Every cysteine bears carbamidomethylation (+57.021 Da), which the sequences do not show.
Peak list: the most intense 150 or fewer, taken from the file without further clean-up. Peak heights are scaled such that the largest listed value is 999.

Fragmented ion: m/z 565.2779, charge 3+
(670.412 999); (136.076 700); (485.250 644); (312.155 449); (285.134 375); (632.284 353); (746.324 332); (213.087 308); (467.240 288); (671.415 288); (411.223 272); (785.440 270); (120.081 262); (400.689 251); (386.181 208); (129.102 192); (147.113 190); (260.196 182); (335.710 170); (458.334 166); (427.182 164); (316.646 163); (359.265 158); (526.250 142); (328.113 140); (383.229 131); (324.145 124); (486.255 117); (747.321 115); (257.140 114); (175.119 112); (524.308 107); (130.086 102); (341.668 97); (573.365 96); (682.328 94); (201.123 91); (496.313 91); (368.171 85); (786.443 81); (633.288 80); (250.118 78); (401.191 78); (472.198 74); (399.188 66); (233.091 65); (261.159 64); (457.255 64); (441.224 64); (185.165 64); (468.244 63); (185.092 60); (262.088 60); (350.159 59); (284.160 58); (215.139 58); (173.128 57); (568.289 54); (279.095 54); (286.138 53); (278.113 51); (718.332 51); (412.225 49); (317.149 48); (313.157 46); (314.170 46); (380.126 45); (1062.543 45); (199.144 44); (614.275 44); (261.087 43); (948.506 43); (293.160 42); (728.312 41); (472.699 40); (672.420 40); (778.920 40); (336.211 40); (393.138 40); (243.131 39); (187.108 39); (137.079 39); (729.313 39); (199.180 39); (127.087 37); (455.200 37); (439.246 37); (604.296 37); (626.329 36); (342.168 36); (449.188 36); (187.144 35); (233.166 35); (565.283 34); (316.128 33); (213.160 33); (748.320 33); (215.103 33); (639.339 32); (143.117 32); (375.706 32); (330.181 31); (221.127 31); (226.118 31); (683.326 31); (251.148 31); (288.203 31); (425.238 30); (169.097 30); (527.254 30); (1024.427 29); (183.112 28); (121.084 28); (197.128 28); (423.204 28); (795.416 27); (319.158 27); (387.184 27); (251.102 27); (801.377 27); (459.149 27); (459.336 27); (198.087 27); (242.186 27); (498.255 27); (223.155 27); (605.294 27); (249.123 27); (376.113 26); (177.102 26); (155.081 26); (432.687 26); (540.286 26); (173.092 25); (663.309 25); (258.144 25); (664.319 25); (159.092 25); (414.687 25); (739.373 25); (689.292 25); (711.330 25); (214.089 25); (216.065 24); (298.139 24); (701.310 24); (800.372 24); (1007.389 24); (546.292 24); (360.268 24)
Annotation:
147.113,y(1)
260.196,y(2)
359.265,y(3)
458.334,y(4)
573.365,y(5)
670.412,y(6)
335.710,y(6) 2+
785.440,y(7)
948.506,y(8)
1062.543,y(9)
285.134,b(2)
386.181,b(3)
485.250,b(4)
243.131,b(4) 2+
632.284,b(5)
316.646,b(5) 2+
746.324,b(6)
455.200,b(7) 2+
1024.427,b(8)
129.102,y(1)-H2O
130.086,y(1)-NH3
242.186,y(2)-H2O
368.171,b(3)-H2O
467.240,b(4)-H2O
568.289,b(5)-CH4SO
614.275,b(5)-H2O
682.328,b(6)-CH4SO
728.312,b(6)-H2O
1007.389,b(8)-NH3
257.140,a(2)
457.255,a(4)
718.332,a(6)
565.283,precursor 3+
173.128,int. TV-CO
183.112,int. TV-H2O
185.092,int. DP-CO
185.165,int. VL-CO
187.108,int. DV-CO
199.144,int. VV
201.123,int. TV
213.087,int. DP
213.160,int. VL
215.103,int. DV
221.127,int. FT-CO
249.123,int. FT
250.118,int. NY-CO
251.102,int. YD-CO
262.088,int. M(+15.99)N
278.113,int. NY
279.095,int. YD
312.155,int. PDV
314.170,int. DVV
328.113,int. DPD
393.138,int. NYD
411.223,int. PDVV
427.182,int. DPDV
524.308,int. PDVVL
120.081,imm F
136.076,imm Y
121.084,imm F iso1
137.079,imm Y iso1
214.089,int. DP iso1
258.144,a(2) iso1
286.138,b(2) iso1
313.157,int. PDV iso1
317.149,b(5) 2+ iso1
336.211,y(6) 2+ iso1
360.268,y(3) iso1
387.184,b(3) iso1
412.225,int. PDVV iso1
459.336,y(4) iso1
468.244,b(4)-H2O iso1
486.255,b(4) iso1
633.288,b(5) iso1
671.415,y(6) iso1
672.420,y(6) iso2
683.326,b(6)-CH4SO iso1
729.313,b(6)-H2O iso1
747.321,b(6) iso1
748.320,b(6) iso2
786.443,y(7) iso1
Top candidate: HFTVM(+15.99)NYDPDVVLK
Conf.: confident
Formula: C77H116N18O23S
Theoretical neutral mass: 1692.8181 Da
Error: -3.7 ppm
Protein match: Tubulin--tyrosine ligase-like protein 12 (TTLL12, Q14166)
Protein's organism: Homo sapiens

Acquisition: Biological source: Homo sapiens. Conditions of this sample: run type: fraction series; strain: HEK293; material: cells; dose: 250 µg peptide; fraction: 03. The digesting enzyme was trypsin. The fragments were produced by HCD.